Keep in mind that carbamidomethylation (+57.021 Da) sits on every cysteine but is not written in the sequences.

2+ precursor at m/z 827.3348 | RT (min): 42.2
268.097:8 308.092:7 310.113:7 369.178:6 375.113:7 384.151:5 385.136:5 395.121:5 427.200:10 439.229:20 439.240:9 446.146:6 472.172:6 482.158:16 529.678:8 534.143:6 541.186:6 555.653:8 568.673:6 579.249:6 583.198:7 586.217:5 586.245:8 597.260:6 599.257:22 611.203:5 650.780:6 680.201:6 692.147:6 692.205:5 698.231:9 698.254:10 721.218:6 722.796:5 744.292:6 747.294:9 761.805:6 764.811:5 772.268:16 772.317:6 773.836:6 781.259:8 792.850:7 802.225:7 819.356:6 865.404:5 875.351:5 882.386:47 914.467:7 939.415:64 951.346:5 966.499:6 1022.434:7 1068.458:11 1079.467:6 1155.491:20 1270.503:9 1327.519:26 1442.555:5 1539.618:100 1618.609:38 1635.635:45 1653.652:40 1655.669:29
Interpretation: NPDGDSEGPWCYTR
Posterior probability: 99%
Close rivals: n/a
Chemical formula: C69H96N20O26S | Theoretical neutral mass: 1652.6525 Da | Error: +1.5 ppm | Measured neutral mass: 1652.655 Da
Fragment ions:
439.229,y3
599.257,y4
882.386,y6
939.415,y7
1068.458,y8
1155.491,y9
1270.503,y10
1327.519,y11
1442.555,y12
1539.618,y13
384.151,b4
586.217,b6
772.268,b8
761.805,y13-NH3²⁺
482.158,b5-NH3
698.231,b7-NH3
1653.652,prec
375.113,internal-DGDS
385.136,internal-PDGD

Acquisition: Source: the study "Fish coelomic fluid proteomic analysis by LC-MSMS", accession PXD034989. Proteolysis was carried out with trypsin. What were the spectra measured on? timsTOF Pro.